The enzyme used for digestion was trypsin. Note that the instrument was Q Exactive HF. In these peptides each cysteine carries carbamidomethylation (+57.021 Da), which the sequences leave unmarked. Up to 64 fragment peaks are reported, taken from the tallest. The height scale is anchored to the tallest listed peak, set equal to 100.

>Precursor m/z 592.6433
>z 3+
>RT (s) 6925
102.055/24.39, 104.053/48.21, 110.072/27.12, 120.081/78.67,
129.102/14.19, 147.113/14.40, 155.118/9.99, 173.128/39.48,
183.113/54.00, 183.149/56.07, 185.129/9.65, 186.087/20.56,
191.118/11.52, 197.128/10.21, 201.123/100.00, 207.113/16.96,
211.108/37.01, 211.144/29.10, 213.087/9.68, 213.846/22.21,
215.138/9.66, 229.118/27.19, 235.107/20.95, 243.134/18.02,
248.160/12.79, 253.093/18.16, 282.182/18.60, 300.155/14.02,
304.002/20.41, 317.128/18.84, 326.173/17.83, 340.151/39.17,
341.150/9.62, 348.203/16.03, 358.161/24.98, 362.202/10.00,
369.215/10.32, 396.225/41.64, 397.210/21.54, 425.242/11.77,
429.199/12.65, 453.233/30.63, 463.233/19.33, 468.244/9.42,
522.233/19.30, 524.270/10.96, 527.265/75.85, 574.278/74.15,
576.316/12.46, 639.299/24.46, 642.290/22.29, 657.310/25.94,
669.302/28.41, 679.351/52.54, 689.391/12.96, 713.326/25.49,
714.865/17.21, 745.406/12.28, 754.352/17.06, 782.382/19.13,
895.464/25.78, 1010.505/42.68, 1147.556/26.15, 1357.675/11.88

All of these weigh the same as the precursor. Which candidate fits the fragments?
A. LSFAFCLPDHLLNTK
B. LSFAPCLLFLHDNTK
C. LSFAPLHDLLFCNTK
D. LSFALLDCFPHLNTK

Which one? C, LSFAPLHDLLFCNTK.

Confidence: 99%
Fragment ions:
201.123  b2
120.081  imm(F)
574.278  y9(2+)
183.113  b2-18
679.351  y11(2+)
1010.505  y8
173.128  a2
669.302  y5
110.072  imm(H)
1147.556  y9
895.464  y7
522.233  y4
782.382  y6
282.182  int APL
714.865  y12(2+)
348.203  int PLH
147.113  y1
129.102  y1-18
248.160  y2
576.316  int PLHDL
1357.675  y11
362.202  y3